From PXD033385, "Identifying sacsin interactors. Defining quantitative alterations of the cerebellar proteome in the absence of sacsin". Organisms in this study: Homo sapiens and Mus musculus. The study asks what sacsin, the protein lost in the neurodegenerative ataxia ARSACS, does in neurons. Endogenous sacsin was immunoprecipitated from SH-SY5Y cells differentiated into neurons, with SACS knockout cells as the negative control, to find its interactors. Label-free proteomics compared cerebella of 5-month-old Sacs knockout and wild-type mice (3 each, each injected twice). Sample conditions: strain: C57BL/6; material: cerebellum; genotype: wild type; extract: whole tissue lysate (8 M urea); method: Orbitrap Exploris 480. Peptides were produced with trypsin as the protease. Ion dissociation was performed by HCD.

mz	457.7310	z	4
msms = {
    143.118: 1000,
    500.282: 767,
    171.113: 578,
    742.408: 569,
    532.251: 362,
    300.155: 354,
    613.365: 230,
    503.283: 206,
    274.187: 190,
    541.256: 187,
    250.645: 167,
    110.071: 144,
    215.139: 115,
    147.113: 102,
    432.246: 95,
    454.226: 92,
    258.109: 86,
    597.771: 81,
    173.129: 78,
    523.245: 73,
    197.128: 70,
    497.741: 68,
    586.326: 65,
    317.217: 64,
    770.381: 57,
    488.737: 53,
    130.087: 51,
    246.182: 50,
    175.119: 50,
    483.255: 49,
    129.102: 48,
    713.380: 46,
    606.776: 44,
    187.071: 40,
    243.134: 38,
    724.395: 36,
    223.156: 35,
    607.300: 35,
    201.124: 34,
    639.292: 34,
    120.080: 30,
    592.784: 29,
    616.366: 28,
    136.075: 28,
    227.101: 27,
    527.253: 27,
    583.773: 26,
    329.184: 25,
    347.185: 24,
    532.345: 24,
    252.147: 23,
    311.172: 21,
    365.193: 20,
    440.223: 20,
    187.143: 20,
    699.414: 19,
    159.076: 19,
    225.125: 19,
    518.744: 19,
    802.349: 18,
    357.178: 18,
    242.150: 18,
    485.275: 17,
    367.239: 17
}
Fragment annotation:
110.071 immonium H
129.102 y1-18
130.087 y1-17
136.075 immonium Y
147.113 y1
223.156 a2
246.182 y2
252.147 y5^2+
258.109 internal-ADA
300.155 internal-IAD
317.217 y3
347.185 b3-18
357.178 internal-NLE
365.193 b3
432.246 y4
454.226 b7^2+
485.275 y5-18
488.737 b8-18^2+
497.741 b8^2+
503.283 y5
532.251 b9-18^2+
541.256 b9^2+
597.771 b10-18^2+
606.776 b10^2+
616.366 y6
770.381 b6
Candidates, best first:
  HLNLEYHSSMIADAVK (confidence 99%)
Mods: none | Precursor mass error: -2.0 ppm | Explained intensity: 33% | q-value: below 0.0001